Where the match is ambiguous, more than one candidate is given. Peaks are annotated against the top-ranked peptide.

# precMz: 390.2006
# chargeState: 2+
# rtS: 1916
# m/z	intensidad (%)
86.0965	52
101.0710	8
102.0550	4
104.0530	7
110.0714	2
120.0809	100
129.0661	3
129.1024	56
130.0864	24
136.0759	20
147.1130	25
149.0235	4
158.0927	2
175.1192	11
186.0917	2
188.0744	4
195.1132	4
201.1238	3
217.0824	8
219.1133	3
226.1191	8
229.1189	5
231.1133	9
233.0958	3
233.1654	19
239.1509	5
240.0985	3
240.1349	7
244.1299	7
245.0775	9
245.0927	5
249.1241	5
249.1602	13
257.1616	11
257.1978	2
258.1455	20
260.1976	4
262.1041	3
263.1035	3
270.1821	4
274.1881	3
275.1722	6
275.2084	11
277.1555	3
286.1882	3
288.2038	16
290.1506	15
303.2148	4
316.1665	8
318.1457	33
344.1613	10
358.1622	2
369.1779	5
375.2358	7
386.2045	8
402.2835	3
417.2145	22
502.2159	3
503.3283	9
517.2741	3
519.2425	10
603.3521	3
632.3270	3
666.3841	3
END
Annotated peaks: 147.1130: y1 +K, 632.3270: y6, 519.2425: b4, 129.1024: y1-H2O, 130.0864: y1-NH3, 244.1299: y3-NH3, 502.2159: y5-NH3, 233.1654: a2, 86.0965: L/I immonium, 102.0550: E immonium, 120.0809: F immonium
Call: FLEEGGK
Estimated probability: 80%

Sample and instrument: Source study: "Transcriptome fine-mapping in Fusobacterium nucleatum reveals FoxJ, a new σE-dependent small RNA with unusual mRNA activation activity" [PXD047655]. organism=Fusobacterium nucleatum subsp. nucleatum ATCC 23726. Experimental condition: strain: ATCC 23726; material: cells; genome: NZ_CP028109.1. Protease: trypsin. These are HCD spectra acquired on Orbitrap Fusion.